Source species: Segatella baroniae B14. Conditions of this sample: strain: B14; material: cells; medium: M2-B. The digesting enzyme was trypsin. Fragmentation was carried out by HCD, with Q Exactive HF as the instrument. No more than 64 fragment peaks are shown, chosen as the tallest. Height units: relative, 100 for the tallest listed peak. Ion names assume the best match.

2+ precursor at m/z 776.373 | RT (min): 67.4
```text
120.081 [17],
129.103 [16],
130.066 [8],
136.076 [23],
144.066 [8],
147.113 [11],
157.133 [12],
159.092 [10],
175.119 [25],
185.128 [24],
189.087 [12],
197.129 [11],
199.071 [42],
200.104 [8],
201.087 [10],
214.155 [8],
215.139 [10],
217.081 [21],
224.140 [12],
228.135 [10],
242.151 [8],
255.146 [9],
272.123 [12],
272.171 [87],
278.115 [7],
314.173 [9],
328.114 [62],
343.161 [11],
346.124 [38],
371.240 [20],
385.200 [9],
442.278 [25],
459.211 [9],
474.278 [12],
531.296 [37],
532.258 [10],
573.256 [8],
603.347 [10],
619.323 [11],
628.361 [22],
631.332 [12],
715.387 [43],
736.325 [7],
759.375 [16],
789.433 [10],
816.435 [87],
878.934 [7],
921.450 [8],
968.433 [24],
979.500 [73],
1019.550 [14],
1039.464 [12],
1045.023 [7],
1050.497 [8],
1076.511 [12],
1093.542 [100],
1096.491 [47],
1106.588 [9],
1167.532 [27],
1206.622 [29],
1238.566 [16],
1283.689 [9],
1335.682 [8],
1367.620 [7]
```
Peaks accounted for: 175.12 [y1 +R], 272.17 [y2 +P], 371.24 [y3 +V], 442.28 [y4 +A], 628.36 [y5 +W], 715.39 [y6 +S], 816.44 [y7 +T], 979.50 [y8 +Y], 1093.54 [y9 +N], 1206.62 [y10 +L], 1335.68 [y11 +E], 217.08 [b2 +DT], 346.12 [b3 +E], 459.21 [b4 +L], 573.26 [b5 +N], 255.15 [y2-NH3], 1076.51 [y9-NH3], 199.07 [b2-H2O], 328.11 [b3-H2O], 189.09 [a2], 197.13 [internal VP], 228.14 [internal LN], 278.12 [internal NY], 136.08 [imm. Y], 159.09 [imm. W]
Best match: DTELNYTSWAVPR (prob. 0.99)
Modified residues: none; Elemental formula: C69H102N18O23; Backbone bonds with an ion: 11 of 12; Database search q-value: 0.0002; Protein: Uncharacterized protein (PBR_1731, D8DW10); Position in protein: 35-47; Species: Segatella baroniae; Neutral mass: 1550.731 Da